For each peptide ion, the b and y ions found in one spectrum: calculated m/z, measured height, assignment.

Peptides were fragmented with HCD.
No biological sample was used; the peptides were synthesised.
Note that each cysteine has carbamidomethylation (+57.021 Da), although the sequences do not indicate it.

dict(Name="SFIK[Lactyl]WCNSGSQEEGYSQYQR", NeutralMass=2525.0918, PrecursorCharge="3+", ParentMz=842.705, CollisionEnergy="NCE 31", masses=[175.119, 235.108, 303.178, 367.697, 447.713, 466.241, 548.308, 576.761, 580.254, 594.299, 681.331, 684.306, 734.387, 759.826, 844.395, 894.418, 901.416, 1030.459, 1030.936, 1095.493, 1152.514, 1159.501, 1220.037, 1287.560, 1367.605, 1374.592, 1431.614, 1518.646], heights=[100, 51, 26, 6, 2, 21, 27, 6, 2, 28, 79, 6, 4, 4, 34, 14, 78, 37, 3, 3, 5, 25, 4, 1, 2, 7, 2, 13], assignment=["y1", "b2", "y2", "b5^2", "b6^2", "y3", "b4", "b9^2", "y9^2", "y4", "y5", "b11^2", "b5", "y13^2", "y6", "b6", "y7", "y8", "b17^2", "b8", "b9", "y9", "y19^2", "y10", "b11", "y11", "y12", "y13"])

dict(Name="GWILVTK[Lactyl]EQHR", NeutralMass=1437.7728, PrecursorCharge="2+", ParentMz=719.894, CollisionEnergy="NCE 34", masses=[175.119, 244.108, 312.178, 357.192, 435.725, 440.236, 470.276, 485.259, 541.801, 569.279, 569.345, 598.343, 769.395, 870.443, 870.508, 969.511, 1082.595, 1195.679], heights=[31, 100, 9, 54, 8, 12, 10, 5, 11, 15, 3, 6, 21, 85, 1, 71, 73, 18], assignment=["y1", "b2", "y2", "b3", "y6^2", "y3", "b4", "y7^2", "y8^2", "y4", "b5", "y9^2", "y5", "y6", "b7", "y7", "y8", "y9"])

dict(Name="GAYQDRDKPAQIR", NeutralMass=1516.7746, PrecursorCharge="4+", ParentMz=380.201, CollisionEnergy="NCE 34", masses=[129.066, 175.119, 288.203, 292.679, 328.530, 416.262, 463.913, 487.299, 492.291, 549.804, 584.352, 613.834, 712.446], heights=[25, 78, 21, 38, 12, 38, 16, 76, 15, 22, 100, 51, 10], assignment=["b2", "y1", "y2", "y5^2", "y8^3", "y3", "y11^3", "y4", "y8^2", "y9^2", "y5", "y10^2", "y6"])

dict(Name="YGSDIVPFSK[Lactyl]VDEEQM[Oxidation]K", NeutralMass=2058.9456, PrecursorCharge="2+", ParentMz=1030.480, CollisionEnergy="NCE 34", masses=[147.113, 221.092, 294.148, 308.124, 422.207, 423.151, 536.235, 551.249, 635.304, 680.292, 713.332, 795.319, 894.387, 1094.503, 1181.535, 1328.604, 1425.657, 1524.725], heights=[6, 32, 13, 19, 6, 100, 27, 12, 6, 14, 4, 19, 12, 7, 10, 5, 57, 6], assignment=["y1", "b2", "y2", "b3", "y3", "b4", "b5", "y4", "b6", "y5", "y11^2", "y6", "y7", "y8", "y9", "y10", "y11", "y12"])

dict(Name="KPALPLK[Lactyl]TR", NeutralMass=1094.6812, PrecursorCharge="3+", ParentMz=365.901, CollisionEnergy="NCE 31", masses=[138.587, 175.119, 205.642, 226.155, 238.645, 254.168, 276.167, 297.192, 343.713, 410.276, 410.768, 476.283, 507.329, 589.367, 620.413, 686.420, 820.529], heights=[1, 99, 1, 9, 10, 6, 45, 14, 23, 96, 2, 100, 20, 30, 8, 15, 1], assignment=["y2^2", "y1", "b4^2", "b2", "y3^2", "b5^2", "y2", "b3", "y5^2", "b4", "b7^2", "y3", "b5", "y4", "b6", "y5", "b7"])

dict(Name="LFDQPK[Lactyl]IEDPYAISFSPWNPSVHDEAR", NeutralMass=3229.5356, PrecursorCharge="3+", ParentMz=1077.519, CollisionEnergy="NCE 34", masses=[175.119, 246.156, 261.160, 314.146, 375.199, 376.187, 490.226, 627.284, 654.310, 726.353, 813.385, 910.438, 1024.481, 1307.613, 1394.645, 1628.745], heights=[64, 13, 38, 12, 20, 23, 13, 22, 15, 27, 20, 100, 41, 71, 34, 34], assignment=["y1", "y2", "b2", "y5^2", "y3", "b3", "y4", "y5", "y11^2", "y6", "y7", "y8", "y9", "y11", "y12", "y14"])

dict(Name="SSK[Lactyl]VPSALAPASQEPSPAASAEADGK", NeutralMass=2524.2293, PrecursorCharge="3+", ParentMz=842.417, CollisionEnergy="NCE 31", masses=[147.113, 204.134, 260.124, 319.161, 339.159, 365.193, 375.187, 390.198, 457.253, 458.722, 474.256, 502.238, 550.765, 571.309, 590.278, 615.286, 677.310, 679.315, 729.378, 748.347, 805.407, 806.876, 819.384, 842.462, 889.452, 898.937, 913.499, 916.437, 934.455, 1003.469, 1068.526, 1100.522, 1229.564, 1296.679, 1444.655, 1515.692, 1612.745, 1848.934], heights=[1, 1, 1, 1, 1, 1, 2, 1, 1, 1, 1, 1, 1, 1, 1, 1, 1, 1, 1, 1, 1, 1, 1, 100, 1, 1, 1, 1, 1, 1, 1, 4, 1, 1, 1, 1, 1, 1], assignment=["y1", "y2", "y5^2", "y3", "y7^2", "b7^2", "b3", "y4", "b9^2", "y10^2", "b4", "y11^2", "y12^2", "b5", "y6", "y13^2", "y7", "y14^2", "b7", "y8", "b16^2", "y17^2", "y9", "b8", "b18^2", "y19^2", "b9", "y10", "y20^2", "y11", "b22^2", "y12", "y13", "b13", "y15", "y16", "y17", "b19"])

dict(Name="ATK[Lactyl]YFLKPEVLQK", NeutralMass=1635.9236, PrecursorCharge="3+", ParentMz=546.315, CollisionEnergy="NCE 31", masses=[147.113, 173.092, 187.108, 244.166, 275.171, 357.213, 373.208, 388.255, 421.261, 487.324, 511.289, 536.271, 551.337, 575.811, 625.345, 632.869, 683.340, 713.419, 732.927, 783.451, 796.424, 954.598, 1101.667, 1249.683, 1264.730], heights=[100, 56, 6, 5, 13, 49, 17, 17, 18, 8, 7, 10, 25, 2, 2, 44, 3, 77, 36, 13, 4, 18, 15, 2, 4], assignment=["y1", "b2", "b3^2", "y4^2", "y2", "y6^2", "b3", "y3", "y7^2", "y4", "b8^2", "b4", "y9^2", "b9^2", "b10^2", "y10^2", "b5", "y6", "y11^2", "y12^2", "b6", "y8", "y9", "b10", "y10"])

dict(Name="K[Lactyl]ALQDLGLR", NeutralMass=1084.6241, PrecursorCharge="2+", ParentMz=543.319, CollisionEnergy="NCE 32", masses=[175.119, 272.160, 287.171, 288.203, 345.224, 351.201, 385.245, 443.261, 458.309, 513.303, 573.336, 628.330, 701.394, 741.414, 814.478, 885.515], heights=[33, 73, 10, 23, 25, 2, 41, 3, 37, 3, 35, 9, 38, 1, 100, 70], assignment=["y1", "b2", "y5^2", "y2", "y3", "y6^2", "b3", "y8^2", "y4", "b4", "y5", "b5", "y6", "b6", "y7", "y8"])

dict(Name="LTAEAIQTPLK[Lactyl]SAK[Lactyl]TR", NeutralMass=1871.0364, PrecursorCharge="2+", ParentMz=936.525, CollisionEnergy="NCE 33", masses=[175.119, 215.139, 276.167, 286.176, 415.219, 486.256, 522.806, 547.320, 573.330, 599.340, 634.352, 727.398, 828.446, 834.468, 947.552, 1044.605, 1145.652, 1273.711, 1386.795, 1457.832, 1586.875, 1657.912], heights=[12, 6, 3, 3, 7, 20, 4, 3, 3, 5, 12, 2, 3, 5, 3, 100, 51, 63, 25, 13, 2, 3], assignment=["y1", "b2", "y2", "b3", "b4", "b5", "y8^2", "y4", "y9^2", "b6", "y5", "b7", "b8", "y6", "y7", "y8", "y9", "y10", "y11", "y12", "y13", "y14"])

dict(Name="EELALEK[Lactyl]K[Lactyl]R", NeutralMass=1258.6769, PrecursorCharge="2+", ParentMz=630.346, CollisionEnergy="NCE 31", masses=[175.119, 259.092, 372.177, 375.235, 409.243, 443.214, 444.761, 543.290, 556.298, 575.351, 704.394, 817.478, 888.515, 1001.599], heights=[41, 59, 22, 13, 6, 7, 8, 2, 7, 30, 73, 100, 58, 39], assignment=["y1", "b2", "b3", "y2", "y5^2", "b4", "y6^2", "b8^2", "b5", "y3", "y4", "y5", "y6", "y7"])

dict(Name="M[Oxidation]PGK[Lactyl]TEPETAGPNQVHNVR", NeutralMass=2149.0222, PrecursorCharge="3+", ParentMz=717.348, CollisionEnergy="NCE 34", masses=[175.119, 245.095, 263.148, 274.187, 302.117, 388.230, 482.260, 502.233, 510.770, 525.289, 530.237, 546.289, 624.358, 709.860, 732.323, 752.416, 866.459, 953.474, 963.512, 1020.533, 1091.570, 1192.618, 1418.714], heights=[44, 18, 17, 11, 10, 29, 33, 16, 87, 78, 9, 19, 47, 74, 40, 27, 24, 12, 62, 100, 31, 20, 18], assignment=["y1", "b2", "y4^2", "y2", "b3", "y3", "y8^2", "b4", "y9^2", "y4", "b9^2", "y10^2", "y5", "y13^2", "b6", "y6", "y7", "y17^2", "y8", "y9", "y10", "y11", "y13"])

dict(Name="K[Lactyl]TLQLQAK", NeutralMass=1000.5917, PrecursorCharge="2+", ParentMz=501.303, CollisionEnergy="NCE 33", masses=[147.113, 218.150, 230.150, 302.171, 346.208, 415.255, 428.250, 459.293, 543.314, 587.351, 700.435, 784.456, 801.483, 855.493], heights=[100, 26, 5, 21, 22, 5, 5, 32, 10, 26, 85, 10, 68, 47], assignment=["y1", "y2", "y4^2", "b2", "y3", "b3", "b7^2", "y4", "b4", "y5", "y6", "b6", "y7", "b7"])